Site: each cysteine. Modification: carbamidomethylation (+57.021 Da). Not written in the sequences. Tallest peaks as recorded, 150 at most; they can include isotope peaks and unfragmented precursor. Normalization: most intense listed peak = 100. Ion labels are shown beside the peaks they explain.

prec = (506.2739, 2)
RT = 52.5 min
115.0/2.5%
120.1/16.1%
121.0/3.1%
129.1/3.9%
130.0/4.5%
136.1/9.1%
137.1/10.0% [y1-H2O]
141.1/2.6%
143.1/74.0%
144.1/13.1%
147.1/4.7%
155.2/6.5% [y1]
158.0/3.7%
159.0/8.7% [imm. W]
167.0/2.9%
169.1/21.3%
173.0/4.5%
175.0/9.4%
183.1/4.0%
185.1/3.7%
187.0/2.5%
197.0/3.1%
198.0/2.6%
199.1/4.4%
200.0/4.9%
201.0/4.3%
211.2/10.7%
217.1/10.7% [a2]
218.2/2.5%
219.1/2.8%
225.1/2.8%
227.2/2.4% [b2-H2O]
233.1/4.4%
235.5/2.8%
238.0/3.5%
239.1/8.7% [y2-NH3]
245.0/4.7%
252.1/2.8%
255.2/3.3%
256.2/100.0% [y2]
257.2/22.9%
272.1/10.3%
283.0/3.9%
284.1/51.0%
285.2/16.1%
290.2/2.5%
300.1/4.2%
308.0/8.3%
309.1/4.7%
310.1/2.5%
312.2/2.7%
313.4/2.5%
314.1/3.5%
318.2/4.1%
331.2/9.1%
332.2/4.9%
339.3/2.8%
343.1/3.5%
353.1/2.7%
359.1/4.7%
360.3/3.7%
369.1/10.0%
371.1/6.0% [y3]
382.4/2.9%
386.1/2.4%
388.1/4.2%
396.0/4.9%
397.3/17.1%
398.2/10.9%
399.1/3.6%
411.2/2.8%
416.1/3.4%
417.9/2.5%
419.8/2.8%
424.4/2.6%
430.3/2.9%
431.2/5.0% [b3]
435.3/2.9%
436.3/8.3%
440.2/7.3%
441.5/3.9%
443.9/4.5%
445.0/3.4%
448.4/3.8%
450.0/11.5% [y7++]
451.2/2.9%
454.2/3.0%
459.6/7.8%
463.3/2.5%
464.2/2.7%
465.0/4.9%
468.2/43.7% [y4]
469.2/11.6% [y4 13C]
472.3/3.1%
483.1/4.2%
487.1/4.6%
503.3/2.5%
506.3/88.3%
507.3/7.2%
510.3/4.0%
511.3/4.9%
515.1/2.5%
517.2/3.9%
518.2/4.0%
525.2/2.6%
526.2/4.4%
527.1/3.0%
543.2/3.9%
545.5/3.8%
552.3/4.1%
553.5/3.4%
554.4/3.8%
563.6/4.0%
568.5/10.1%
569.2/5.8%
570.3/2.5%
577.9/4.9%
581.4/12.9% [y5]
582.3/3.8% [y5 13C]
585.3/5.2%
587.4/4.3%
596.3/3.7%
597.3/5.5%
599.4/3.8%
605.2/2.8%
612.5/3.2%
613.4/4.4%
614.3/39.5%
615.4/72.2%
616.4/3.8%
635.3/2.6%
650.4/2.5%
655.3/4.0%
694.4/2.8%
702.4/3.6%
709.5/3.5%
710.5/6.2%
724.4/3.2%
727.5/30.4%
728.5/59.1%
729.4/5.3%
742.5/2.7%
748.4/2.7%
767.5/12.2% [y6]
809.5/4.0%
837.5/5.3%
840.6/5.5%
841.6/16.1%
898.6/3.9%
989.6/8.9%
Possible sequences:
- LMWIPDTK[Label:13C(6)15N(2)]: 99%
Modifications: a heavy SILAC label on K8
Precursor error: -1.8 ppm
Intensity explained: 19%
Backbone bonds with an ion: 7 of 7
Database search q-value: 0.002
Protein: DDB1- and CUL4-associated factor 7 (DCAF7, P61962)
Protein's organism: Homo sapiens
Neutral mass: 1010.533 Da

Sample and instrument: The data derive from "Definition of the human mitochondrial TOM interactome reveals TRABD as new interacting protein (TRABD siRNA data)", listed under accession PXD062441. The sample was prepared from Homo sapiens. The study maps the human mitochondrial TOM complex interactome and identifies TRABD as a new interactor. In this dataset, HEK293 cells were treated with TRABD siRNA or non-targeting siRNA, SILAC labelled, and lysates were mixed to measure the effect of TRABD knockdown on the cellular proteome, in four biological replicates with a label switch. SILAC-labelled HEK293 Flp-In T-REx cells, siRNA knockdown for 72 h, equal lysate amounts mixed, urea lysis, reduction/alkylation, tryptic in-solution digestion; Vanquish Neo UHPLC coupled to Orbitrap Ascend Tribrid. Recorded for this sample: strain: HEK293 Flp-In T-REx; material: whole cell lysate; medium: SILAC DMEM high glucose with 10% dialyzed FBS; time: 72 h after siRNA transfection; silac mix: TRABD siRNA versus non-targeting siRNA. For digestion, trypsin was used. Acquired on Orbitrap Ascend with HCD. Fragment masses are of low resolution, good to about 0.5 m/z.